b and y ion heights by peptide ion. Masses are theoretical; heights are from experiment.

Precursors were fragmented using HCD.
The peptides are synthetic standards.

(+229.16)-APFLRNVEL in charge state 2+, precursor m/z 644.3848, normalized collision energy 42
mz:301.2073 int:100 (b1)
mz:545.3285 int:87 (b3)
mz:987.5622 int:63 (y8)
mz:658.4125 int:36 (b4)
mz:407.7605 int:26 (b5²⁺)
mz:464.7820 int:19 (b6²⁺)
mz:514.3162 int:17 (b7²⁺)
mz:578.8375 int:15 (b8²⁺)
mz:132.1019 int:8 (y1)
mz:398.2601 int:8 (b2)
mz:743.4410 int:8 (y6)
mz:630.3569 int:6 (y5)
mz:890.5094 int:6 (y7)

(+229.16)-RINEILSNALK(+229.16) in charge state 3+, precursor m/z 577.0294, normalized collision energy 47
mz:371.7241 int:100 (b4²⁺)
mz:376.2757 int:85 (y1)
mz:489.3598 int:44 (y2)
mz:742.4409 int:41 (b4)
mz:428.2661 int:29 (b5²⁺)
mz:307.2028 int:18 (b3²⁺)
mz:560.3969 int:18 (y3)
mz:761.4719 int:16 (y5)
mz:484.8082 int:14 (b6²⁺)
mz:674.4398 int:13 (y4)
mz:386.2713 int:12 (b1)
mz:528.3242 int:11 (b7²⁺)
mz:585.3456 int:10 (b8²⁺)
mz:855.5250 int:10 (b5)
mz:193.6393 int:9 (b1²⁺)
mz:613.3983 int:9 (b3)
mz:499.3554 int:4 (b2)
mz:874.5559 int:4 (y6)
mz:1169.6840 int:4 (b8)
mz:968.6090 int:3 (b6)
mz:1055.6411 int:3 (b7)

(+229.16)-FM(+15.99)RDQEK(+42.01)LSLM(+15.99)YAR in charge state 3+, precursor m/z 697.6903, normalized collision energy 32
mz:175.1190 int:100 (y1)
mz:711.8661 int:40 (b9²⁺)
mz:398.2047 int:39 (b4²⁺)
mz:756.3709 int:38 (y6)
mz:680.3751 int:33 (b3)
mz:611.8080 int:30 (b7²⁺)
mz:409.2194 int:27 (y3)
mz:768.4081 int:27 (b10²⁺)
mz:668.3500 int:24 (b8²⁺)
mz:869.4550 int:21 (y7)
mz:1052.5033 int:19 (b6)
mz:526.7552 int:18 (b6²⁺)
mz:841.9258 int:18 (b11²⁺)
mz:669.3389 int:16 (y5)
mz:377.2386 int:12 (b1)
mz:1039.5604 int:12 (y8)
mz:246.1561 int:11 (y2)
mz:556.2548 int:11 (y4)
mz:524.2740 int:9 (b2)
mz:784.3985 int:9 (y12²⁺)
mz:923.4606 int:8 (b5)
mz:958.9760 int:8 (b13²⁺)
mz:1222.6088 int:8 (b7)
mz:340.6912 int:7 (b3²⁺)
mz:1296.6616 int:7 (y10)
mz:462.2340 int:5 (b5²⁺)
mz:795.4021 int:5 (b4)

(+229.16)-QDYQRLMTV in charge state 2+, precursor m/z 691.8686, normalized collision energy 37
mz:473.2557 int:100 (b2)
mz:910.4815 int:52 (y7)
mz:460.7430 int:45 (b5²⁺)
mz:636.3190 int:38 (b3)
mz:358.2288 int:32 (b1)
mz:219.1339 int:26 (y2)
mz:764.3776 int:19 (b4)
mz:582.8053 int:15 (b7²⁺)
mz:1025.5084 int:15 (y8)
mz:517.2850 int:11 (b6²⁺)
mz:633.3291 int:11 (b8²⁺)
mz:747.4182 int:4 (y6)
mz:118.0863 int:3 (y1)
mz:920.4788 int:3 (b5)
mz:350.1744 int:1 (y3)

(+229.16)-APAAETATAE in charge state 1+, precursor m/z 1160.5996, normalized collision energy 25
mz:860.3996 int:100 (y9)
mz:841.4617 int:83 (b7)
mz:1013.5465 int:80 (b9)
mz:942.5094 int:77 (b8)
mz:669.3769 int:71 (b5)
mz:770.4246 int:53 (b6)
mz:301.2073 int:52 (b1)
mz:540.3343 int:32 (b4)
mz:469.2972 int:19 (b3)
mz:398.2601 int:3 (b2)
mz:492.2300 int:3 (y5)

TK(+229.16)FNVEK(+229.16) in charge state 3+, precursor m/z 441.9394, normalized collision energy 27
mz:505.3183 int:100 (y2)
mz:376.2757 int:75 (y1)
mz:459.3128 int:61 (b2)
mz:604.3867 int:29 (y3)
mz:606.3813 int:20 (b3)
mz:360.7157 int:15 (b4²⁺)
mz:720.4242 int:15 (b4)
mz:410.2499 int:9 (b5²⁺)
mz:718.4297 int:7 (y4)
mz:302.6970 int:4 (y3²⁺)
mz:303.6943 int:2 (b3²⁺)
mz:359.7185 int:2 (y4²⁺)

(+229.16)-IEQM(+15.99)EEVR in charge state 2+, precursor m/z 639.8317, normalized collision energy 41
mz:274.1874 int:100 (y2)
mz:175.1190 int:65 (y1)
mz:472.2969 int:40 (b2)
mz:600.3555 int:38 (b3)
mz:343.2543 int:30 (b1)
mz:403.2299 int:18 (y3)
mz:532.2725 int:10 (y4)
mz:1005.4760 int:5 (b6)
mz:747.3909 int:4 (b4)
mz:876.4334 int:4 (b5)
mz:1104.5444 int:1 (b7)

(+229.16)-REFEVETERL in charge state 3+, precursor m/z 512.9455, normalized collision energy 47
mz:396.2161 int:100 (b4²⁺)
mz:510.2716 int:64 (b6²⁺)
mz:647.3359 int:45 (y5)
mz:193.6393 int:44 (b1²⁺)
mz:518.2933 int:33 (y4)
mz:746.4043 int:33 (y6)
mz:288.2030 int:32 (y2)
mz:445.7503 int:28 (b5²⁺)
mz:258.1606 int:26 (b2²⁺)
mz:791.4249 int:25 (b4)
mz:132.1019 int:13 (y1)
mz:560.7955 int:13 (b7²⁺)
mz:331.6948 int:12 (b3²⁺)
mz:386.2713 int:9 (b1)
mz:625.3167 int:9 (b8²⁺)
mz:890.4933 int:9 (b5)
mz:417.2456 int:8 (y3)
mz:1019.5359 int:7 (b6)
mz:875.4469 int:6 (y7)
mz:515.3139 int:5 (b2)
mz:324.1716 int:4 (y5²⁺)
mz:1022.5153 int:4 (y8)

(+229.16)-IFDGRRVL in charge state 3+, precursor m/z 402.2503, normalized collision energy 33
mz:300.7007 int:100 (y5²⁺)
mz:605.3496 int:47 (b3)
mz:343.2543 int:15 (b1)
mz:490.3227 int:8 (b2)
mz:132.1019 int:4 (y1)
mz:431.7483 int:3 (y7²⁺)
mz:387.2714 int:2 (y3)
mz:231.1703 int:1 (y2)
mz:537.3245 int:1 (b7²⁺)

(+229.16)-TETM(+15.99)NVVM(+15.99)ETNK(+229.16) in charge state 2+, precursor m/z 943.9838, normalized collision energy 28
mz:460.2605 int:100 (b2)
mz:591.3663 int:100 (y3)
mz:331.2179 int:67 (b1)
mz:376.2757 int:67 (y1)
mz:490.3187 int:67 (y2)
mz:921.4549 int:67 (b6)
mz:561.3082 int:33 (b3)
mz:720.4089 int:33 (y4)
mz:867.4443 int:33 (y5)
mz:966.5128 int:33 (y6)
mz:1020.5233 int:33 (b7)